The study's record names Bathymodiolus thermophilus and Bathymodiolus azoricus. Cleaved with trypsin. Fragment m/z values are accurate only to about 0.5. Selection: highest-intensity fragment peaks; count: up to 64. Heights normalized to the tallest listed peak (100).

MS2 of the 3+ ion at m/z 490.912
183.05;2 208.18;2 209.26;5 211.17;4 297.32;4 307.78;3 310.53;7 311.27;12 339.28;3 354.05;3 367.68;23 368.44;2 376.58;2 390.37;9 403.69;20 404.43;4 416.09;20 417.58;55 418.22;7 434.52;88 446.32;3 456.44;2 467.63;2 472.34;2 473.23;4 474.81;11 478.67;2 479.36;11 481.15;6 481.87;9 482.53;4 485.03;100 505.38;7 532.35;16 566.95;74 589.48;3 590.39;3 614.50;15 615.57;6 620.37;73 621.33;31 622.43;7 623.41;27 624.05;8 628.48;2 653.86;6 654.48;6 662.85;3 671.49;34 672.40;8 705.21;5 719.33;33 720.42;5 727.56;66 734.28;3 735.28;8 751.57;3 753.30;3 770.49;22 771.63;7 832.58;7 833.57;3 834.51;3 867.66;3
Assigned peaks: 208.18 b2-H2O; 339.28 b3; 367.68 b6-H2O++; 390.37 y3; 416.09 y10+++; 474.81 b8-H2O++; 505.38 y4; 532.35 b9-H2O++; 566.95 y9++; 614.50 y10-H2O++; 620.37 y5; 621.33 y5 isotope; 623.41 y10++; 719.33 y6; 720.42 y6 isotope; 832.58 y7
Possible peptides:
1) QPLYHLVDDNEK (high, 99%)
Mods: none | Formula: C65H99N17O22 | Monoisotopic mass: 1469.7151 Da | Matched intensity: 38% | Bonds covered: 7 of 11